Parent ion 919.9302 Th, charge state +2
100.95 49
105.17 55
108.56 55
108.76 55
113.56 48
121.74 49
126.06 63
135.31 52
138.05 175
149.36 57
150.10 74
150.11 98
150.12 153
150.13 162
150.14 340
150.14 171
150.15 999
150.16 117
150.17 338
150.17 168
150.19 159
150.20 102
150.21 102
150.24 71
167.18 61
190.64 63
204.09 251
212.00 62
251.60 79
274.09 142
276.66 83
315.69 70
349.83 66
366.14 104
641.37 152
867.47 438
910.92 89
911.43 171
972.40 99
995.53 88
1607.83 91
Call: QDGEEVDAQPEPGVAAAR - 60%
Observed mass: 1837.846 Da
Fragment assignments: 641.37: y7, 867.47: y9, 995.53: y10, 972.40: b9, 910.92: precursor-H2O++, 911.43: precursor-NH3++

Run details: The sample was taken from Equus caballus. 50 µg of each product digested by modified FASP (3K MWCO filter, DTT reduction, iodoacetamide alkylation) with trypsin or GluC for 16 h, C18 ZipTip desalting; LC-MS/MS on Q Exactive. Sample conditions: material: pregnant mare serum gonadotropin product; product: company C. Digestion of the proteins employed trypsin. For these measurements the instrument was Q Exactive.